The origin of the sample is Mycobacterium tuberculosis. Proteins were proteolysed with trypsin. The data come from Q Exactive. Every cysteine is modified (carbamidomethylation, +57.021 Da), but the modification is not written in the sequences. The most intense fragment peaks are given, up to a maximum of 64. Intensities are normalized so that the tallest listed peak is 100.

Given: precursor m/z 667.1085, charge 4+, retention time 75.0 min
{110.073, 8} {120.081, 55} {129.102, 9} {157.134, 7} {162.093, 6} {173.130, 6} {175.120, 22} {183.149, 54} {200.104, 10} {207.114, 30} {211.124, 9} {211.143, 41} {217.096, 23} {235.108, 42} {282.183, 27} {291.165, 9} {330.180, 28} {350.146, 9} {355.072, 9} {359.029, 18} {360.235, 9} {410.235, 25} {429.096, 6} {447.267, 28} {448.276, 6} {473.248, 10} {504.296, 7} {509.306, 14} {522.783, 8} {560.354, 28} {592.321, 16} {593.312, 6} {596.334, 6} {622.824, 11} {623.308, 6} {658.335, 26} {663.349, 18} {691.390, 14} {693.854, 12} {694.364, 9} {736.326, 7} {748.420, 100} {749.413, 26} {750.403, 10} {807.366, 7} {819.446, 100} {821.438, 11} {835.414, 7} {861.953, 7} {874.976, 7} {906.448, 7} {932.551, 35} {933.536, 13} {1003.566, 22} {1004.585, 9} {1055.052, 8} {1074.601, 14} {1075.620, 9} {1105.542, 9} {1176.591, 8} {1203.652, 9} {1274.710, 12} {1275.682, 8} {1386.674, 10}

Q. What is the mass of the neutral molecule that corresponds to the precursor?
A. 2664.405 Da, which is the difference m/z − 1.00728 multiplied by 4.

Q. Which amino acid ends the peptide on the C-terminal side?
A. R, that is, arginine.

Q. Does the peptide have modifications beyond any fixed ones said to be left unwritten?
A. No, none to report.

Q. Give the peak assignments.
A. 175.120 is y1, 360.235 is y3, 447.267 is y4, 560.354 is y5, 691.390 is y6, 748.420 is y7, 819.446 is y8, 410.235 is y8(2+), 932.551 is y9, 1003.566 is y10, 1074.601 is y11, 1203.652 is y12, 1274.710 is y13, 861.953 is y17(2+), 235.108 is b2, 593.312 is y12-18(2+), 217.096 is b2-18, 330.180 is b3-18, 207.114 is a2, 183.149 is internal-IP-28, 200.104 is internal-AQ, 211.143 is internal-IP, 282.183 is internal-PLA, 350.146 is internal-PHD, 509.306 is internal-PLAQV, 110.073 is immonium H, 120.081 is immonium F

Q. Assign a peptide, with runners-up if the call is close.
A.
1. FSIPLAQVSPHDVAEAAIAGMLSGKR (prob. 0.99)

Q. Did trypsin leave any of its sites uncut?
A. Missed cleavage count: 1; located after K25.